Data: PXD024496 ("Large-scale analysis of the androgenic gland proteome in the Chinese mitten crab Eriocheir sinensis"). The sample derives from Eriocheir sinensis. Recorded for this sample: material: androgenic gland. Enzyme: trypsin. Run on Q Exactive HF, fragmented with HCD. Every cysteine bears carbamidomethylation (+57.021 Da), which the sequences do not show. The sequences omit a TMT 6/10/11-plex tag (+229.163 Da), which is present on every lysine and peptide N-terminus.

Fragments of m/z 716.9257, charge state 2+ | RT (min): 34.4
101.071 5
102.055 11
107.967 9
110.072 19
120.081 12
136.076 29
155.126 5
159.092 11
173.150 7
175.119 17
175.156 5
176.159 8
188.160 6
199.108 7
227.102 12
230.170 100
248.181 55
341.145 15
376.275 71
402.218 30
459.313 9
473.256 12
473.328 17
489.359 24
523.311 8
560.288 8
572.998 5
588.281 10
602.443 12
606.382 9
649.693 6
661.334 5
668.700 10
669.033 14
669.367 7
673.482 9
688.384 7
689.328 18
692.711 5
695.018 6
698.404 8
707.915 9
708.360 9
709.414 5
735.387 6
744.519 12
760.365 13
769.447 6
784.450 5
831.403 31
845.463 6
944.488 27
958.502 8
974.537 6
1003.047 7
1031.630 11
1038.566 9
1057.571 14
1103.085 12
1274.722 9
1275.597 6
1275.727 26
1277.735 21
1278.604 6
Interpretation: GDASEAALLK 99%
Elemental formula: C57[13C]8H111N13[15N]2O20
Bonds covered: 8 of 9
Ions assigned: whole tag at 230.17; y1 at 376.28; b7 at 831.40; b2 at 402.22; b8 at 944.49; y2 at 489.36; b5 at 689.33; b9 at 1057.57; b6 at 760.37; y5 at 744.52; y3 at 602.44; b3 at 473.26; immonium E at 102.06; y8 at 1031.63; y4 at 673.48; precursor-H2O++ at 707.92; b4 at 560.29; a5 at 661.33